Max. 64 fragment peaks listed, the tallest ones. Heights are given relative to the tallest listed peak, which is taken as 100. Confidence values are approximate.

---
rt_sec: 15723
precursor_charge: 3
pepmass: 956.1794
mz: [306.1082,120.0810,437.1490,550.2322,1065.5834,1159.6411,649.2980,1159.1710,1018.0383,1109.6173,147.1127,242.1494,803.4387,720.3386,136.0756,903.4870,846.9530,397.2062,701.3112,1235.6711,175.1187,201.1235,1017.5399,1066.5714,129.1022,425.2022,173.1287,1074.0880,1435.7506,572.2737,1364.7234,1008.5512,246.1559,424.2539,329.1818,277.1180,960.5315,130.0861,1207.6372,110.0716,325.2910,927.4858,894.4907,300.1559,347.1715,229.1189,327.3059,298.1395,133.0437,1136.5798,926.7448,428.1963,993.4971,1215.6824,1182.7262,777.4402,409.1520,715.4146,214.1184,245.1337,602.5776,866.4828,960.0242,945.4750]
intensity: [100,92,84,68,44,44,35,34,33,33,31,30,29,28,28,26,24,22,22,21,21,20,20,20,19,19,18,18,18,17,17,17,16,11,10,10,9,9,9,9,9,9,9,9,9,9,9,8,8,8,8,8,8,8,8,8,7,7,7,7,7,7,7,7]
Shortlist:
1) (carb)-DFMIVALDLLSGLAEGLGGHVEQLVAR: 99%
PTMs: carbamylation on the N-terminus
Formula: C127H208N34O39S
Precursor error: +3.7 ppm
Backbone bonds with an ion: 18 of 26
Source protein: Transportin-2 (TNPO2, O14787)
Measured neutral mass: 2865.516 Da
Stretches of unproven order: D1-F2, G12-L13, G16-L17, G19-V21, E22-V25
Annotation: 110.0716 = immonium H, 120.0810 = immonium F, 173.1287 = internal LS-CO, 175.1187 = y1+, 201.1235 = internal LS, 229.1189 = internal LD, 242.1494 = internal QL, 246.1559 = y2+, 300.1559 = internal ALD, 306.1082 = b2+, 329.1818 = internal SGLA, 409.1520 = a3+, 437.1490 = b3+, 550.2322 = b4+, 649.2980 = b5+, 715.4146 = y6+, 720.3386 = b6+, 803.4387 = y16++, 846.9530 = y17++, 894.4907 = y18-H2O++, 903.4870 = y18++, 960.0242 = y19++, 960.5315 = y19++ 13C, 1008.5512 = y9+, 1017.5399 = y20++, 1018.0383 = b20-H2O++, 1065.5834 = y10+, 1074.0880 = y21++, 1109.6173 = y22++, 1215.6824 = y24++, 1235.6711 = y12+, 1364.7234 = y13+, 1435.7506 = y14+

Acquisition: Species: Homo sapiens. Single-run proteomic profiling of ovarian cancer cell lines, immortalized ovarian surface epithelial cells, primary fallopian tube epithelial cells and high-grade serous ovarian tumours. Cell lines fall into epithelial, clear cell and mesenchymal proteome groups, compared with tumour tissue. Recorded for this sample: material: cell line; strain: KURAMOCHI. Proteolysis: trypsin. Fragmentation by HCD.